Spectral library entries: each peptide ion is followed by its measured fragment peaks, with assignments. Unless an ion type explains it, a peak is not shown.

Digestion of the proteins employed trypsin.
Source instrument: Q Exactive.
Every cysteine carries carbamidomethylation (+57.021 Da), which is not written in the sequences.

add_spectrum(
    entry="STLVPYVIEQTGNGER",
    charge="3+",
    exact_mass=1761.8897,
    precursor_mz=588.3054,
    mz=np.array([101.071, 102.055, 136.076, 158.092, 161.092, 169.134, 171.076, 172.072, 175.119, 185.164, 187.142, 189.087, 197.129, 213.160, 215.139, 230.114, 233.129, 240.098, 243.134, 258.109, 261.124, 284.161, 302.171, 360.192, 361.187, 372.175, 401.239, 473.274, 475.225, 532.247, 633.295, 743.342, 744.321, 761.350, 872.386, 873.379, 890.397, 1003.483, 1084.531, 1102.539, 1265.596]),
    intensity=np.array([9, 17, 36, 5, 15, 3, 19, 2, 30, 14, 3, 23, 3, 6, 10, 5, 71, 7, 4, 3, 81, 100, 28, 64, 11, 3, 11, 3, 6, 46, 46, 6, 14, 42, 7, 7, 49, 30, 6, 19, 10]),
    ion=["imm Q", "imm E", "imm Y", "y1-NH3", "a2", "int. VP-CO", "b2-H2O", "int. GN", "y1", "int. LV-CO", "int. TL-CO", "b2", "int. VP", "int. LV", "int. TL", "int. QT", "int. PY-CO", "int. EQ-H2O", "int. IE", "int. EQ", "int. PY", "b3-H2O", "b3", "int. VPY", "y3", "y7-H2O^2", "b4", "int. LVPY", "y4", "y5", "y6", "y7-H2O", "y7-NH3", "y7", "y8-H2O", "y8-NH3", "y8", "y9", "y10-H2O", "y10", "y11"]
)
Confidence: very strong

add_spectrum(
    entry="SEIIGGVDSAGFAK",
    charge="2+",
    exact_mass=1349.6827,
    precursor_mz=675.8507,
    mz=np.array([120.081, 129.103, 130.087, 147.113, 189.088, 199.071, 201.124, 217.083, 218.150, 228.134, 312.154, 330.166, 359.158, 365.218, 422.242, 493.271, 580.308, 695.341, 851.425, 908.447, 1021.524]),
    intensity=np.array([37, 28, 13, 19, 30, 5, 6, 100, 16, 4, 4, 31, 4, 6, 15, 3, 7, 5, 8, 65, 16]),
    ion=["imm F", "y1-H2O", "y1-NH3", "y1", "a2", "b2-H2O", "y2-NH3", "b2", "y2", "int. IGG", "b3-H2O", "b3", "int. GVDS", "y3", "y4", "y5", "y6", "y7", "y9", "y10", "y11"]
)
Confidence: very strong

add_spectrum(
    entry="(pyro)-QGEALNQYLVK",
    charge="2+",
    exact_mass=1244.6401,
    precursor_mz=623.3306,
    mz=np.array([101.070, 102.056, 129.103, 130.087, 136.076, 141.066, 147.113, 169.061, 246.182, 270.109, 280.094, 298.105, 341.146, 351.131, 356.196, 359.266, 369.142, 405.214, 406.173, 454.230, 482.226, 519.259, 522.329, 633.357, 650.388, 724.328, 747.407, 764.434, 877.513]),
    intensity=np.array([11, 30, 29, 36, 26, 5, 52, 22, 25, 23, 5, 100, 9, 6, 7, 16, 53, 6, 44, 4, 6, 18, 14, 3, 5, 8, 5, 32, 10]),
    ion=["imm Q", "imm E", "y1-H2O", "y1-NH3", "imm Y", "a2", "y1", "b2", "y2", "a3", "b3-H2O", "b3", "a4", "b4-H2O", "int. LNQ", "y3", "b4", "int. QYL", "int. NQY", "a5", "b5", "int. LNQY", "y4", "y5-NH3", "y5", "b7", "y6-NH3", "y6", "y7"]
)
Confidence: very strong

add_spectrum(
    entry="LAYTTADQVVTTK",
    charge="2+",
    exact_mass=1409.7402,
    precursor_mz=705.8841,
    mz=np.array([101.070, 129.103, 130.087, 136.076, 145.098, 147.113, 157.134, 173.093, 185.129, 207.114, 228.136, 230.151, 235.109, 237.124, 244.094, 247.108, 248.161, 265.119, 288.119, 315.130, 343.163, 348.193, 349.209, 414.199, 416.178, 430.268, 448.279, 547.352, 658.384, 675.406, 790.429, 861.469, 962.517, 1063.562]),
    intensity=np.array([8, 10, 9, 100, 2, 12, 21, 3, 17, 5, 4, 3, 4, 10, 6, 5, 6, 6, 2, 6, 5, 2, 17, 4, 5, 2, 14, 5, 2, 7, 11, 13, 19, 7]),
    ion=["imm Q", "y1-H2O", "y1-NH3", "imm Y", "int. TA-CO", "y1", "a2", "int. TA", "b2", "int. AY-CO", "int. QV", "y2-H2O", "int. AY", "int. YT-CO", "int. DQ", "int. YT-H2O", "y2", "int. YT", "int. TAD", "int. ADQ", "int. DQV", "b3", "y3", "int. ADQV", "int. TADQ", "y4-H2O", "y4", "y5", "y6-NH3", "y6", "y7", "y8", "y9", "y10"]
)
Confidence: strong

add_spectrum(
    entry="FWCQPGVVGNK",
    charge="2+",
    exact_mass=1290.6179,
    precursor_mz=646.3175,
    mz=np.array([101.071, 120.081, 127.086, 129.103, 130.087, 133.044, 147.113, 155.082, 159.092, 244.130, 254.150, 261.156, 271.141, 283.141, 289.098, 301.151, 306.161, 318.178, 319.121, 334.156, 347.117, 353.221, 410.243, 417.247, 494.186, 516.316, 573.332, 653.359, 670.390, 781.420, 958.473]),
    intensity=np.array([9, 100, 2, 53, 14, 27, 19, 20, 42, 4, 38, 8, 2, 4, 29, 3, 70, 39, 3, 43, 4, 12, 3, 34, 5, 4, 11, 10, 95, 13, 14]),
    ion=["imm Q", "imm F", "int. PG-CO", "y1-H2O", "y1-NH3", "imm C(cam)", "y1", "int. PG", "imm W", "y2-NH3", "int. PGV", "y2", "int. VGN", "int. QPG", "int. CQ", "y3-NH3", "a2", "y3", "int. WC-CO", "b2", "int. WC", "int. PGVV", "int. PGVVG", "y4", "b3", "y5", "y6", "y7-NH3", "y7", "y8-NH3", "y9"]
)
Confidence: very strong

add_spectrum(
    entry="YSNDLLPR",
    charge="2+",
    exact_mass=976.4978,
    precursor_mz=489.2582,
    mz=np.array([112.088, 136.076, 158.094, 175.120, 202.083, 223.109, 230.078, 233.093, 251.104, 255.146, 272.172, 317.111, 343.165, 368.232, 385.257, 430.197, 498.342, 613.370, 710.388, 727.414, 796.437, 797.424, 814.441]),
    intensity=np.array([2, 100, 3, 12, 4, 16, 4, 1, 3, 19, 21, 7, 5, 1, 12, 2, 27, 10, 3, 19, 1, 7, 23]),
    ion=["imm R-NH3", "imm Y", "y1-NH3", "y1", "int. SN", "a2", "int. ND", "b2-H2O", "b2", "y2-NH3", "y2", "int. SND", "int. NDL", "y3-NH3", "y3", "int. SNDL", "y4", "y5", "y6-NH3", "y6", "y7-H2O", "y7-NH3", "y7"]
)
Confidence: very strong